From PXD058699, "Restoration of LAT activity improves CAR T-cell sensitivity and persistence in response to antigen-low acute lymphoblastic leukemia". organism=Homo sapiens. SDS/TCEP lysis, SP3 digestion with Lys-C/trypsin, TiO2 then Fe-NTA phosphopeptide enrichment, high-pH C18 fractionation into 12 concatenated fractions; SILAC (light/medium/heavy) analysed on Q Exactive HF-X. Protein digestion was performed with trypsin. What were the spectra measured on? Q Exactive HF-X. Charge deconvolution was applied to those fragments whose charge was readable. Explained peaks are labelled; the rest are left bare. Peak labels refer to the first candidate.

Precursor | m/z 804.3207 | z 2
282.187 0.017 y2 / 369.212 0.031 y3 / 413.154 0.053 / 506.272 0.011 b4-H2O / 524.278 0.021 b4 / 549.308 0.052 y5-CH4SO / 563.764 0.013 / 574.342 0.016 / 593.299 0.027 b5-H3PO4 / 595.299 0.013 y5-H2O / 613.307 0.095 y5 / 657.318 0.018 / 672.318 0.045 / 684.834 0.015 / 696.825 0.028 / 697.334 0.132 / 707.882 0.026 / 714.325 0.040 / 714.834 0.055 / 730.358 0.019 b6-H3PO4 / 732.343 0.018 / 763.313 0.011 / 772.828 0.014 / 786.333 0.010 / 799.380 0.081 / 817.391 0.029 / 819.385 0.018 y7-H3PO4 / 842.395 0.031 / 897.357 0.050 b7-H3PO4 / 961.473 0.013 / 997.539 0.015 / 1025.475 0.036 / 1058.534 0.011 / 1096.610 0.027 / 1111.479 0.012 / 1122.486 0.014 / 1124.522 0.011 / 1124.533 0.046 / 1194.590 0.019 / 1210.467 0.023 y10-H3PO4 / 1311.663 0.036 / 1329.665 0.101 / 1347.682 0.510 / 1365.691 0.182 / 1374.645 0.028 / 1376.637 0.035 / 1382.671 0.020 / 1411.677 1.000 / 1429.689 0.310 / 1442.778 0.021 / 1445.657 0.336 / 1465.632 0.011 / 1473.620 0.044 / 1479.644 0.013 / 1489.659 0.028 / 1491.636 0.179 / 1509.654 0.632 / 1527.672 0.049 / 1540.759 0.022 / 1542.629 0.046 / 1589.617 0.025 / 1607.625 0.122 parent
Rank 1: R[+6.0201]HSHS[+79.9663]HS[+79.9663]PM[+15.9949]STR[+6.0201]
Confidence in the match: very likely, 85%
Next best: none of these (long shot, 15%)
Mods: a heavy SILAC label on R1, phosphorylation on S5, phosphorylation on S7, oxidation on M9 and a heavy SILAC label on R12
Molecular formula: C44[13C]12H92N24O25P2S
Calculated mass: 1606.6264 Da
Explained intensity: 10%
Bonds covered: 4 of 11
Protein: Transformer-2 protein homolog beta (TRA2B, P62995)
Organism: Homo sapiens
Order not fixed by the main ion series: R1-H4, S5-S7, P8-M9, T11-R12